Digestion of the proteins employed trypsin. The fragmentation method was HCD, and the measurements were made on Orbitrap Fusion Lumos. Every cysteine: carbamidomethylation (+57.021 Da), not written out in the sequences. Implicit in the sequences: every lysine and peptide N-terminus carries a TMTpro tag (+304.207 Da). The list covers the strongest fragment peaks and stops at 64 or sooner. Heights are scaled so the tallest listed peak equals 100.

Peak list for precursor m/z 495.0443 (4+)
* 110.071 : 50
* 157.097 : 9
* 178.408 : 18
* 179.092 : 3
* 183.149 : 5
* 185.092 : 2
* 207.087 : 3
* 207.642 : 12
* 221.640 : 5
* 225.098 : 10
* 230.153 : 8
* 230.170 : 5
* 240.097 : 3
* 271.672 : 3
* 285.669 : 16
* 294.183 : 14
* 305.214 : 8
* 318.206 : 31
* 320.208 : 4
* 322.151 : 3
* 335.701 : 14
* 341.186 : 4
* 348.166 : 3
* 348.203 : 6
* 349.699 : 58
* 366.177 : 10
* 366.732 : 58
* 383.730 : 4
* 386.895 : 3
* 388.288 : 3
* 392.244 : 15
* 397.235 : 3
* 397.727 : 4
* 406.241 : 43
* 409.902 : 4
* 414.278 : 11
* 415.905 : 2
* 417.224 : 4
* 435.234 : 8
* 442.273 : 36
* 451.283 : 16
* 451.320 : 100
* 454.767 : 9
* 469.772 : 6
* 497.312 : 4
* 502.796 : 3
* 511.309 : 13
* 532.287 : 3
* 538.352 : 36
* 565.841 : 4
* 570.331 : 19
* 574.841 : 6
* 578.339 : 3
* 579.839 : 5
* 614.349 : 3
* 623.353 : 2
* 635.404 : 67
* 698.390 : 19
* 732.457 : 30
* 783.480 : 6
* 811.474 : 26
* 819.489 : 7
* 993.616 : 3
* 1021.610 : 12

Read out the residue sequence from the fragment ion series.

The precursor has m/z 495.0443 and charge 4+, which gives a neutral mass of 1976.148 Da.

y ladder, starting at 19.018 for water plus a proton, read from the C-terminus:
y1 451.320: +432.302 = K(+304.21)
y2 538.352: +87.032 = S
y3 635.404: +97.052 = P
y4 732.457: +97.053 = P
y5 819.489: +87.032 = S
Mass difference, last y ion to MH+: 1157.67 = an unassigned stretch

b ions in order from the N-terminus, measured from a proton (1.007):
b1 442.273: +441.266 = H with the terminal +304.21
b2 570.331: +128.058 = Q
b3 698.390: +128.059 = Q
b4 811.474: +113.084 = L/I
b6 1021.610: +210.136 = a gap consistent with L/I + P

From b 1021.610, y 819.489 and the neutral mass: 137.06 = H

The steps fix HQQL(210.136 Da)HSPPSK, where a mass stands for residues that they leave open. I and L are not distinguished.

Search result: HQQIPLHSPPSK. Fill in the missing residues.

210.136 Da is PL, whose residues add up to 210.137.
Its calculated mass is 1976.145 Da, and the precursor gives 1976.148.

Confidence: 99%
Assignments: 451.320: y1+, 635.404: y3+, 349.699: b3++, 366.732: y4++, 110.071: imm H, 406.241: b4++, 442.273: b1+, 538.352: y2+, 318.206: y3++, 732.457: y4+, 811.474: b4+, 698.390: b3+, 570.331: b2+, 285.669: b2++, 511.309: b6++, 1021.610: b6+, 414.278: a1+, 225.098: HS internal, 454.767: b5++, 157.097: SP-CO internal, 305.214: intact tag, 435.234: PLHS internal, 819.489: y5+, 469.772: y6-H2O++, 783.480: a4+, 348.203: PLH internal, 574.841: y8-H2O++, 579.839: b7++, 221.640: b1++, 341.186: b3-NH3++, 397.727: b4-NH3++, 397.235: b4-H2O++, 532.287: PLHSP internal, 386.895: b7+++, 502.796: b6-NH3++, 207.087: HS-H2O internal, 614.349: b8-H2O++, 322.151: HSP internal, 993.616: a6+, 185.092: SP internal, 623.353: b8++, 415.905: b8+++